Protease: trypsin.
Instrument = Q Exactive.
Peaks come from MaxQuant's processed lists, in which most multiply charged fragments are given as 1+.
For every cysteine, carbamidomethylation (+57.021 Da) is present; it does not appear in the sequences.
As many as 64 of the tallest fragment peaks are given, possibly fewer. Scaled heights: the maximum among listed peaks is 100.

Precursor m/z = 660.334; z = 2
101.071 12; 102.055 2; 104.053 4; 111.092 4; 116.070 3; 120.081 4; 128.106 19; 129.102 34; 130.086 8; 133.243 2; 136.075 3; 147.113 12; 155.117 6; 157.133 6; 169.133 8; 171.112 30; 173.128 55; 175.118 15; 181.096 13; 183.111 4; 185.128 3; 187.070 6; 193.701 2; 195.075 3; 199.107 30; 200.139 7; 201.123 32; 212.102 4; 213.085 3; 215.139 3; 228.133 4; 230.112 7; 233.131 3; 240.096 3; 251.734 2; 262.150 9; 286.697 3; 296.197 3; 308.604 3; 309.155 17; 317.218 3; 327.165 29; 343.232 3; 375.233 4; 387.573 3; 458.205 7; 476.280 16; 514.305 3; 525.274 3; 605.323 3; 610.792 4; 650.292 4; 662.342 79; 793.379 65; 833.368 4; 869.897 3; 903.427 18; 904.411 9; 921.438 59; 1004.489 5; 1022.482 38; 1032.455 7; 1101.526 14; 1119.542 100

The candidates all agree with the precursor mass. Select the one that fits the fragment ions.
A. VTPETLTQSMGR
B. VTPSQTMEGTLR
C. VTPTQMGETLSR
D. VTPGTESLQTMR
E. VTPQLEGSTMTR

C. Per candidate, the matched b and y ions number 5 for A, 6 for B, 12 for C, 5 for D and 5 for E.

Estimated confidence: 0.99
Peak annotations: 175.118: y1 +R; 262.150: y2 +S; 375.233: y3 +L; 476.280: y4 +T; 605.323: y5 +E; 662.342: y6 +G; 793.379: y7 +M; 921.438: y8 +Q; 1022.482: y9 +T; 1119.542: y10 +P; 610.792: y11++ +T; 201.123: b2 +VT; 903.427: y8-H2O; 904.411: y8-NH3; 1004.489: y9-H2O; 1101.526: y10-H2O; 183.111: b2-H2O; 173.128: a2; 171.112: int. TP-CO; 181.096: int. TP-H2O; 187.070: int. GE; 199.107: int. TP; 212.102: int. TQ-H2O; 215.139: int. TL; 230.112: int. TQ; 309.155: int. PTQ-H2O; 327.165: int. PTQ; 458.205: int. PTQM; 101.071: Q immonium; 102.055: E immonium; 104.053: M immonium